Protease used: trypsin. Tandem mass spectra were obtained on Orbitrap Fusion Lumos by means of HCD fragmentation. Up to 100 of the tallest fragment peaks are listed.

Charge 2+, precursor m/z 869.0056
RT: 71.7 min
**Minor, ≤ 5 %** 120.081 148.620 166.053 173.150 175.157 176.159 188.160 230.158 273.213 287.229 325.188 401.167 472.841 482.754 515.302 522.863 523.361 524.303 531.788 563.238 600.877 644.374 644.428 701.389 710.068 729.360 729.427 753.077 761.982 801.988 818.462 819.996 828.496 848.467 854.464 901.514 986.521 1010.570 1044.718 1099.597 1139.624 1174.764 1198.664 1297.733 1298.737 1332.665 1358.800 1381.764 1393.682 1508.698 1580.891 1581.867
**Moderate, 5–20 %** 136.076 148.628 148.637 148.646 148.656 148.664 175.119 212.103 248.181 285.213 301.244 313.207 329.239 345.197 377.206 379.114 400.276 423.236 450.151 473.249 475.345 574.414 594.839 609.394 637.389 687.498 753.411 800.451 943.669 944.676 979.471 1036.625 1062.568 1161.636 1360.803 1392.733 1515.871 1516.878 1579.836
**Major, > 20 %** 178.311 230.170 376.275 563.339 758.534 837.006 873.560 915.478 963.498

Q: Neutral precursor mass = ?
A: Take the m/z, subtract 1.00728, multiply what remains by 2, and you get 1735.997 Da.

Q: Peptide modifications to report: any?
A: Yes. Modification list: a TMT 6/10/11-plex tag on the N-terminus, oxidation on M1, deamidation on N6 and a TMT 6/10/11-plex tag on K11.

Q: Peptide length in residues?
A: Residue count: 11.

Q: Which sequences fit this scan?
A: {"[+229.1629]-M[+15.9949]PNIYN[+0.9840]ALVVK[+229.1629]": "near certain, 99%"}

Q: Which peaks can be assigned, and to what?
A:
136.076	Imm-Y
230.170	cleaved tag
325.188	internal PNI
376.275	y1
377.206	b1
475.345	y2
524.303	b3-CH4SO
574.414	y3
637.389	b4-CH4SO
687.498	y4
701.389	b4
758.534	y5
800.451	b5-CH4SO
837.006	prec-CH4SO^2
873.560	y6
915.478	b6-CH4SO
979.471	b6
986.521	b7-CH4SO
1036.625	y7
1099.597	b8-CH4SO
1198.664	b9-CH4SO
1297.733	b10-CH4SO
1298.737	b10-CH4SO+i
1360.803	y10

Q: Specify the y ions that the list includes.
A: y1, y2, y3, y4, y5, y6, y7 and y10.

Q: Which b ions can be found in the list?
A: b1, b4 and b6.

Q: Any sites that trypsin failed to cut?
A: It has none.